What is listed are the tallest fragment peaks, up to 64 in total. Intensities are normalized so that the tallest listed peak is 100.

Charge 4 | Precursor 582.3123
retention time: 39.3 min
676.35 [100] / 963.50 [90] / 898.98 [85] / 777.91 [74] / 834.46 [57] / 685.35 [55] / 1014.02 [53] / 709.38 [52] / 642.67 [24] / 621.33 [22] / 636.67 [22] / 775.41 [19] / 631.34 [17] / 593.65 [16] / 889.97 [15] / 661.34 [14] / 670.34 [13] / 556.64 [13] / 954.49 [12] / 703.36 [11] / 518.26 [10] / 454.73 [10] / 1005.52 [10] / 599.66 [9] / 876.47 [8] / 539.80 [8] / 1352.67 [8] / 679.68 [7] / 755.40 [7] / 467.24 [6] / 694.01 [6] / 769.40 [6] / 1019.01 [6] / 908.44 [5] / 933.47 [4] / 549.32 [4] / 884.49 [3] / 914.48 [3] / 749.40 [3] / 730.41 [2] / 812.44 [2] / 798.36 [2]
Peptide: SLVTEELK(+57.02)QYFRPEFLNR (likely, 75%)
Ion assignments:
539.80 y8++
549.32 y4
556.64 y12+++
599.66 y13+++
621.33 y9++
642.67 y14+++
661.34 y5-NH3
676.35 y15+++
685.35 y10++
709.38 y16+++
769.40 y11-NH3++
775.41 y6
777.91 y11++
834.46 y12++
889.97 y13-H2O++
898.98 y13++
914.48 y7-NH3
954.49 b15-NH3++
963.50 y14++
1005.52 y15-NH3++
1014.02 y15++
1352.67 y10-NH3

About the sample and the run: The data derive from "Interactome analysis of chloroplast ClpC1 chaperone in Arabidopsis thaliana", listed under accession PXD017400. The sample comes from Arabidopsis thaliana. The sample: material: rosette leaf, StrepTactin affinity eluate. Protease for the digest: trypsin. MS used: Q Exactive.